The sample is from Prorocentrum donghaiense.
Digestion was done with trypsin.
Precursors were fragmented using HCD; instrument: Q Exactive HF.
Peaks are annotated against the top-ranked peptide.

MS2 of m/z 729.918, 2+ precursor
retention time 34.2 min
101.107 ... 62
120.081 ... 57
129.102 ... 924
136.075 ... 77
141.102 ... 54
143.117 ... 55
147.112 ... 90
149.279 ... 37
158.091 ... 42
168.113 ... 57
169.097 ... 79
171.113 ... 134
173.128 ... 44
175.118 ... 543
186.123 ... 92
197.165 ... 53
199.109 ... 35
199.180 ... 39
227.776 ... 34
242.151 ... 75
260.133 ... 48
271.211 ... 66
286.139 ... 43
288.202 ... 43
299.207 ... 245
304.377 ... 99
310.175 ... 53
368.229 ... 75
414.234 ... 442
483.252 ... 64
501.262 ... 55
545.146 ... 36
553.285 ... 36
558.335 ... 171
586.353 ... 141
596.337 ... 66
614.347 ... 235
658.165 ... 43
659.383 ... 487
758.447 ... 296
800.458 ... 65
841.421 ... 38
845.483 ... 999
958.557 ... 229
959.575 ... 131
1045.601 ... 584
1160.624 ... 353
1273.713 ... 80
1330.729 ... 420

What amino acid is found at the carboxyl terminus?
R = arginine.

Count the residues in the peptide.
Number of residues: 14.

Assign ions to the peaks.
mz,ion
175.118,y1
288.202,y2
558.335,y5
659.383,y6
758.447,y7
845.483,y8
958.557,y9
1045.601,y10
1160.624,y11
1273.713,y12
1330.729,y13
186.123,b2
299.207,b3
414.234,b4
501.262,b5
614.347,b6
800.458,b8
158.091,y1-NH3
168.113,b2-H2O
169.097,b2-NH3
483.252,b5-H2O
596.337,b6-H2O
101.107,a1
271.211,a3
586.353,a6
143.117,internal GL-CO
171.113,internal GL
286.139,internal GLD

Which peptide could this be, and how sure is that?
{"KGLDSISVTGNVLR": "99%"}

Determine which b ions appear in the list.
b2, b3, b4, b5, b6 and b8.

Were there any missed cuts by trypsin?
Missed cleavages: 1; C-terminal to K1.

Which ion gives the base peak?
Ion y8 is the peak at m/z 845.483: the last 8 residues (SVTGNVLR), charge 1+.

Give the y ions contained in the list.
y1, y2, y5, y6, y7, y8, y9, y10, y11, y12 and y13.